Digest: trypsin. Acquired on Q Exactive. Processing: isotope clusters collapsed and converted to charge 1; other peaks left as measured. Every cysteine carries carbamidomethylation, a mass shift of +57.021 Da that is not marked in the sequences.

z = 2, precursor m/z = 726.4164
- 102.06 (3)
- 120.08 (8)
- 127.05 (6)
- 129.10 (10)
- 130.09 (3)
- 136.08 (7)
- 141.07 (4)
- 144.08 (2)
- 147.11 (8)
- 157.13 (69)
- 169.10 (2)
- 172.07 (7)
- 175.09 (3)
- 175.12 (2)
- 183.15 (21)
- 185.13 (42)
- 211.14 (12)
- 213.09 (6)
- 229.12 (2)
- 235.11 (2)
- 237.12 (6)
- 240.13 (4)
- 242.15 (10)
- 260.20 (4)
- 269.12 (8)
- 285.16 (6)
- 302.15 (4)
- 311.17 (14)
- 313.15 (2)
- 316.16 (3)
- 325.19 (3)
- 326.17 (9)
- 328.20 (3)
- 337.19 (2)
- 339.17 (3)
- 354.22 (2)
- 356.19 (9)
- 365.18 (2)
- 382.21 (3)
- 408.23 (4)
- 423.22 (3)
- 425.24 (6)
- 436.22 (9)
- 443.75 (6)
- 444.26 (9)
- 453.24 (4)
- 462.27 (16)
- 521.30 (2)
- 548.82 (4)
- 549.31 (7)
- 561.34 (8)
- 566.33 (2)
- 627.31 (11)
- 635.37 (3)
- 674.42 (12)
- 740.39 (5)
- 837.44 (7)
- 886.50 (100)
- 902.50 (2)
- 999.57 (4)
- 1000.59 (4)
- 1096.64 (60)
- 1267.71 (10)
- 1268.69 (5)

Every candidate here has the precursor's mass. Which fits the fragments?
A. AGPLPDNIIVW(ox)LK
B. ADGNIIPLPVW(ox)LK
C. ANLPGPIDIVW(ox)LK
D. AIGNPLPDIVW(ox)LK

D; AIGNPLPDIVW(ox)LK. Compare the matched b and y ions: 5 for A, 4 for B, 7 for C and 16 for D.

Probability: 90%
Peak identities: 886.50 (y7), 157.13 (a2), 1096.64 (y9), 185.13 (b2), 183.15 (internal PL-CO), 462.27 (y3), 211.14 (internal PL), 674.42 (y5), 627.31 (internal PDIVW(ox)), 242.15 (b3), 129.10 (y1-H2O), 1267.71 (y11), 326.17 (internal LPD), 436.22 (b5-NH3), 356.19 (b4), 269.12 (internal GNP), 147.11 (y1), 561.34 (y4), 172.07 (internal GN), 549.31 (b6-NH3), 443.75 (y7++), 285.16 (internal IGN), 425.24 (internal PDIV), 213.09 (internal PD), 740.39 (internal PDIVW(ox)L), 453.24 (b5), 260.20 (y2), 302.15 (internal VW(ox)), 999.57 (y8), 548.82 (y9++), 325.19 (internal NPL), 316.16 (internal W(ox)L), 130.09 (y1-NH3), 339.17 (b4-NH3), 423.22 (internal PLPD), 382.21 (internal IGNP), 328.20 (a4), 229.12 (internal DI), 566.33 (b6), 144.08 (internal GN-CO)